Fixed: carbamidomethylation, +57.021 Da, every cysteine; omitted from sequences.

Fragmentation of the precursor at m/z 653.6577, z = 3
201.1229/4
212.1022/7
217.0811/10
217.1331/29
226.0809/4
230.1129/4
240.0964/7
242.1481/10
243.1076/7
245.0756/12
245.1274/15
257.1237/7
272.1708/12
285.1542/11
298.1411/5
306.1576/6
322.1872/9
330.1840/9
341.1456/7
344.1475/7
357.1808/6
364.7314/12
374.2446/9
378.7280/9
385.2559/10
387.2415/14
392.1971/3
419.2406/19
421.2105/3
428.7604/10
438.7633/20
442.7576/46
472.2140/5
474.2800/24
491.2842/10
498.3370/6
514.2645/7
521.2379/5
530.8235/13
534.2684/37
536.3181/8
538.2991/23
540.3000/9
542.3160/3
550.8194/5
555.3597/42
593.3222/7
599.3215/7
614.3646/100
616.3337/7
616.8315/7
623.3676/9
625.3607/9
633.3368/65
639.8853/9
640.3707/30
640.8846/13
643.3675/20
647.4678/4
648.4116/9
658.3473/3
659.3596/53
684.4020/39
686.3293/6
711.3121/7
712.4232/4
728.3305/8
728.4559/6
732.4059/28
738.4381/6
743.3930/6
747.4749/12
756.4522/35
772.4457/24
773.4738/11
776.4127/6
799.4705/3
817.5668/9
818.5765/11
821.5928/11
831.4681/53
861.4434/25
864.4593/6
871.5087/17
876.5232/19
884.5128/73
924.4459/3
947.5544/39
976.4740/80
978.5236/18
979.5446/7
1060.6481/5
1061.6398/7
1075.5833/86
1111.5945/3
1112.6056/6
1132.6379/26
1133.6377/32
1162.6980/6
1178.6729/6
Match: [Carbamyl]-LQQTQNQVDEVVDIMR
P(correct): 99%
Elemental formula: C80H135N25O30S; Matched intensity: 17%; Source protein: Vesicle-associated membrane protein 3 (VAMP3, Q15836); Location: 15-30; Order not fixed by the main ion series: L1-Q2, Q3-T4, Q5-V8, M15-R16
What each peak is: y2 at 306.1576; y3 at 419.2406; y4 at 534.2684; y5 at 633.3368; y6 at 732.4059; y7 at 861.4434; y8 at 976.4740; b2 at 285.1542; b4 at 514.2645

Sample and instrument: Species of origin: Homo sapiens. Protease for the digest: trypsin. Fragmentation type: HCD.